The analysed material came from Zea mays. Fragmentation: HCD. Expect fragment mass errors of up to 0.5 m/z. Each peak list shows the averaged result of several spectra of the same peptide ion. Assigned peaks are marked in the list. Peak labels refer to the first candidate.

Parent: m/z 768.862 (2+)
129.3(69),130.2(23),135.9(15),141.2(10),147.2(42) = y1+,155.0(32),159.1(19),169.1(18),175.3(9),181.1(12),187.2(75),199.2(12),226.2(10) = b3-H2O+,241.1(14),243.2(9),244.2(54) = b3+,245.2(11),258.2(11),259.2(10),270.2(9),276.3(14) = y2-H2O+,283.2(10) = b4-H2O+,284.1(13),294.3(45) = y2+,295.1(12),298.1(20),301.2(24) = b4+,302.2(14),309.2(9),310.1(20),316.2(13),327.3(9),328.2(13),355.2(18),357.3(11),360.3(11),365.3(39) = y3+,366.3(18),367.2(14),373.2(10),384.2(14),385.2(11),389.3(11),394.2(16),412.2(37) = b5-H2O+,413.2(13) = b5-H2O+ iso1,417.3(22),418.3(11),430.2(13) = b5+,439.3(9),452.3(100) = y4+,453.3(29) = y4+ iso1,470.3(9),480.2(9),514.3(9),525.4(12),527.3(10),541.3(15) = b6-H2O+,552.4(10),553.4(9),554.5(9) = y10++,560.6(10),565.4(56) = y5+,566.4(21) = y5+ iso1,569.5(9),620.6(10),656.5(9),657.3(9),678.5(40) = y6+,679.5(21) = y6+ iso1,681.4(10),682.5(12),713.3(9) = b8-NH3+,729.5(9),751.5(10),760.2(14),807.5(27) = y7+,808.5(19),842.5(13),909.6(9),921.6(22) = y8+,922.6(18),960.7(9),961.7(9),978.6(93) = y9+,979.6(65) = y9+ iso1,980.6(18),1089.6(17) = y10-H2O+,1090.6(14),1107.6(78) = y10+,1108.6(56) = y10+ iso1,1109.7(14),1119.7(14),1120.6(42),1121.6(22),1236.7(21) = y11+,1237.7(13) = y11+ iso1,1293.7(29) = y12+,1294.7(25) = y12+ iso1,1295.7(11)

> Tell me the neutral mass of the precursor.
From (m/z − 1.00728) × 2 we get 1535.709 Da.

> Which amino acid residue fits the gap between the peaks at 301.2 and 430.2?
The gap is 129.0, which matches glutamate (E), residue mass 129.0.

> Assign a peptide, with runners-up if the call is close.
- GGEGEEGNELLSAFK | 99%